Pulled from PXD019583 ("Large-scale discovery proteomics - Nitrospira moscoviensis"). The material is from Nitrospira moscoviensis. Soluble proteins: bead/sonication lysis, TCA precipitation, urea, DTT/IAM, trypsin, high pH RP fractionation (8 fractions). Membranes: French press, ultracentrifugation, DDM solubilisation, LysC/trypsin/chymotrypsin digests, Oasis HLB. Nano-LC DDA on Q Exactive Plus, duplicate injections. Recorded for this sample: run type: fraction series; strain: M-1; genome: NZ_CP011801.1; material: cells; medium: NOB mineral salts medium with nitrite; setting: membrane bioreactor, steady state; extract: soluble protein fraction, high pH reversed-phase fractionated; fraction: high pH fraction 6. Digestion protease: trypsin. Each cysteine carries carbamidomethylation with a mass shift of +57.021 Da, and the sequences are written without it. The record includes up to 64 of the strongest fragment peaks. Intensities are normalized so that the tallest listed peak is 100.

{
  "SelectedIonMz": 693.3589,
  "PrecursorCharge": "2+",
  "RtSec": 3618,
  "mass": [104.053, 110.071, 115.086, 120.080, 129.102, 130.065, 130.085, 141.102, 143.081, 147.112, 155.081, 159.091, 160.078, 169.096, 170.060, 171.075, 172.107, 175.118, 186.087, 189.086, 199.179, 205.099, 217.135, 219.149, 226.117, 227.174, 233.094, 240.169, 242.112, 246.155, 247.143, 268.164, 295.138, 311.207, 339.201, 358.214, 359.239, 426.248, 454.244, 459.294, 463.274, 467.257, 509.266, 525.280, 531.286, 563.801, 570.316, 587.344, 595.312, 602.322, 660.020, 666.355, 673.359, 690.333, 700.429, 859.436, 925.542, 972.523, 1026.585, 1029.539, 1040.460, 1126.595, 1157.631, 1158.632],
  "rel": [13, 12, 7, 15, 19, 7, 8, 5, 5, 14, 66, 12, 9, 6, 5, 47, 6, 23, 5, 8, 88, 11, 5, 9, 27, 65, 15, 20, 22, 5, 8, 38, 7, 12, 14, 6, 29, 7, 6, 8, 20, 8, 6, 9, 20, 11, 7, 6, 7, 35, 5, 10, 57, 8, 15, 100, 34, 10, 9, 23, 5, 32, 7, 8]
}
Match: TSAPGIWAAGDIAR
How sure: 99%
Modified residues: none | Chemical formula: C61H96N18O19 | Calculated mass: 1384.7099 Da | Precursor error: -4.8 ppm | Explained intensity: 47% | Bond coverage: 11 of 13 | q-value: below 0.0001 | Organism: Nitrospira moscoviensis | Precursor neutral mass: 1384.703 Da | Stretches of unproven order: T1-S2, G10-D11
Assigned peaks: 859.436 [y8], 673.359 [y7], 171.075 [b2-H2O], 268.164 [PGI internal], 602.322 [y6], 1126.595 [y11], 359.239 [y3], 226.117 [APG internal], 175.118 [y1], 1029.539 [y10], 242.112 [b3-H2O], 531.286 [y5], 339.201 [APGI internal], 159.091 [Imm-W], 563.801 [y11(2+)], 972.523 [y9], 525.280 [PGIWA internal], 189.086 [b2], 509.266 [b6-H2O], 454.244 [PGIW internal], 246.155 [y2]
Apparently also in the isolation window: LIMTPQLQQAIK, 2+, precursor 692.40. Ions: 147.112 [y1], 227.174 [b2], 358.214 [b3], 459.294 [y4], 700.429 [y6], 925.542 [y8], 1026.585 [y9], 1157.631 [y10]